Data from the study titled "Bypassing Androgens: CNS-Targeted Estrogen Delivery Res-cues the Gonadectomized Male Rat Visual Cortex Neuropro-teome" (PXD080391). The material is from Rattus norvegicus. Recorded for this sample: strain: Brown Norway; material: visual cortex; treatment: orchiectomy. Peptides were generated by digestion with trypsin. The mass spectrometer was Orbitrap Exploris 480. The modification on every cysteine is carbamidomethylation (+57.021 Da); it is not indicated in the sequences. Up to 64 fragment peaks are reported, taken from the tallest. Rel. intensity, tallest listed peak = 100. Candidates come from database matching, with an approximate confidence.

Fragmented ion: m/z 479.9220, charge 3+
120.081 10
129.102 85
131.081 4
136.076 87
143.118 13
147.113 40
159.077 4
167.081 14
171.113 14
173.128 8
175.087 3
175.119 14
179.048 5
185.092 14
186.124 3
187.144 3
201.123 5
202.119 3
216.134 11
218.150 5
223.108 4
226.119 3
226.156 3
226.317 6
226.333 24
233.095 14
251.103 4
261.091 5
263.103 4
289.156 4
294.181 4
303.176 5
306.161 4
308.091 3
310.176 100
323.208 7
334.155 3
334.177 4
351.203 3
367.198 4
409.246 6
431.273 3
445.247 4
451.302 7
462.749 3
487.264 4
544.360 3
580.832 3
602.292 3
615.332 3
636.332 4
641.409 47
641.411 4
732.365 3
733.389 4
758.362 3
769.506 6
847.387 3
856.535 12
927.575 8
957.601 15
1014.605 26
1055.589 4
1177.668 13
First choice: EMYSASKPLKGAR (99%)
Theoretical neutral mass: 1436.7446 Da | Species: Rattus norvegicus | Neutral mass: 1436.744 Da | Order taken from the database: E1-M2, G11-A12
Explained peaks: 175.12 is y1, 303.18 is y3, 431.27 is y4, 544.36 is y5, 641.41 is y6, 769.51 is y7, 856.54 is y8, 927.58 is y9, 1014.61 is y10, 1177.67 is y11, 261.09 is b2, 233.10 is a2, 136.08 is imm(Y)